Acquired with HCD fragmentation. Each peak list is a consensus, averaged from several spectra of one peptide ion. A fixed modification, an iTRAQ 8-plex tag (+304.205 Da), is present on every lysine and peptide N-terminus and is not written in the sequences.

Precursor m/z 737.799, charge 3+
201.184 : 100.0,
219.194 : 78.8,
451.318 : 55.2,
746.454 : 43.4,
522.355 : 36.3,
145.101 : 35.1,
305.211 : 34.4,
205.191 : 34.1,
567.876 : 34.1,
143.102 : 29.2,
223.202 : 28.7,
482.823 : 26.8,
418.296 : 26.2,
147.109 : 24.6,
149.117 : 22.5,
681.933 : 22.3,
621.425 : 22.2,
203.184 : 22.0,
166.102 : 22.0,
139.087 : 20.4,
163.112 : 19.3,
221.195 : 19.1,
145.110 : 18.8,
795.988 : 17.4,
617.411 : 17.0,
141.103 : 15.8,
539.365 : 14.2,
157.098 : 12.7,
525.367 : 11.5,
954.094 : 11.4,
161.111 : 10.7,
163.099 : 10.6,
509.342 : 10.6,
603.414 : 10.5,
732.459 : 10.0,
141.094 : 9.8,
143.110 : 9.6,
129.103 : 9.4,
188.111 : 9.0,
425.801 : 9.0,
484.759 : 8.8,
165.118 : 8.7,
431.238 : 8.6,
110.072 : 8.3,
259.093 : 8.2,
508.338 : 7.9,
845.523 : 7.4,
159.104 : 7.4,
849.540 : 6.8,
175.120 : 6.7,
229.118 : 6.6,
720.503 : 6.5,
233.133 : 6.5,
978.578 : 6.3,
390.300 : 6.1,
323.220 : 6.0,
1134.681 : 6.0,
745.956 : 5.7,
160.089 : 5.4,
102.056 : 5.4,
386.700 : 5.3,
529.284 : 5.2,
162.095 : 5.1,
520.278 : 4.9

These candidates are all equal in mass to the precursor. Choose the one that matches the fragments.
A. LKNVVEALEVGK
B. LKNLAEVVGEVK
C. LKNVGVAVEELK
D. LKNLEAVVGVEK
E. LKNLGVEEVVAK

Pick E, LKNLGVEEVVAK. The matched b and y ions number 7 for A, 6 for B, 4 for C, 6 for D and 15 for E.

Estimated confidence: 99%
Assigned peaks: 451.318 y1; 746.454 b8^2+; 522.355 y2; 305.211 whole tag; 567.876 b5^2+; 482.823 b3^2+; 418.296 b1; 681.933 b7^2+; 621.425 y3; 795.988 b9^2+; 617.411 b6^2+; 539.365 b4^2+; 603.414 y3-H2O; 425.801 b2^2+; 845.523 b10^2+; 849.540 y5; 978.578 y6; 390.300 a1; 102.056 Imm-E